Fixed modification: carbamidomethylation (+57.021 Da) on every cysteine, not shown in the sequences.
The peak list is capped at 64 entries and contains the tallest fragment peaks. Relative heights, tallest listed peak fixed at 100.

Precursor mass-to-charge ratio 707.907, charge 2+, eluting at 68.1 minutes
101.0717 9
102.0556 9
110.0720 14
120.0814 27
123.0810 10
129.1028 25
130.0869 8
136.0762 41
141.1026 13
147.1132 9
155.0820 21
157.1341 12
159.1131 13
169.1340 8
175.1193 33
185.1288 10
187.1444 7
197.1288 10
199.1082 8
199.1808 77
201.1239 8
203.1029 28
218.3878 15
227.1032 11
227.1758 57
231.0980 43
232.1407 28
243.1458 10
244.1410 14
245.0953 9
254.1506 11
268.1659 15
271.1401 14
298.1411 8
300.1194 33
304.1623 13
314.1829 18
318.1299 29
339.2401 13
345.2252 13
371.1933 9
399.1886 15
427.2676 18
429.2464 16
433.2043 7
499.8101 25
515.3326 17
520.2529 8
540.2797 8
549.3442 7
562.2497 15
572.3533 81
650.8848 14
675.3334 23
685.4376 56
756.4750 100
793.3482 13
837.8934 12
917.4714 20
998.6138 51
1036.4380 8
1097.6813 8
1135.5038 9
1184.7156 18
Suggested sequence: TESVK(gg)ALGGLLGR
Estimated probability: 99%
Elemental formula: C60H107N19O20
Calculated monoisotopic mass: 1413.7940 Da
Backbone bonds with an ion: 10 of 12
Protein: Cytoplasmic dynein 2 heavy chain 1 (DYNC2H1, Q8NCM8)
Location: 1696-1708
Organism: Homo sapiens
Observed mass: 1413.799 Da
Residues the ladder does not order: T1-E2, G9-L10
Peak labels: 102.0556 (imm. E) | 157.1341 (int. AL-CO) | 175.1193 (y1) | 185.1288 (int. AL) | 199.1808 (int. LL-CO) | 203.1029 (a2) | 227.1758 (int. LL) | 231.0980 (b2) | 232.1407 (y2) | 300.1194 (b3-H2O) | 314.1829 (int. K(gg)A) | 318.1299 (b3) | 345.2252 (y3) | 399.1886 (b4-H2O) | 427.2676 (int. K(gg)AL) | 429.2464 (int. SVK(gg)) | 499.8101 (y9++) | 515.3326 (y5) | 549.3442 (y10++) | 572.3533 (y6) | 685.4376 (y7) | 756.4750 (y8) | 998.6138 (y9) | 1097.6813 (y10) | 1184.7156 (y11)

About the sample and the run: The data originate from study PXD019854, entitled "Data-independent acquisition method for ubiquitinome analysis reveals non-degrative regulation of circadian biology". Organism(s): Homo sapiens. Cleavage enzyme: trypsin. Fragmentation by HCD; spectra measured on Q Exactive.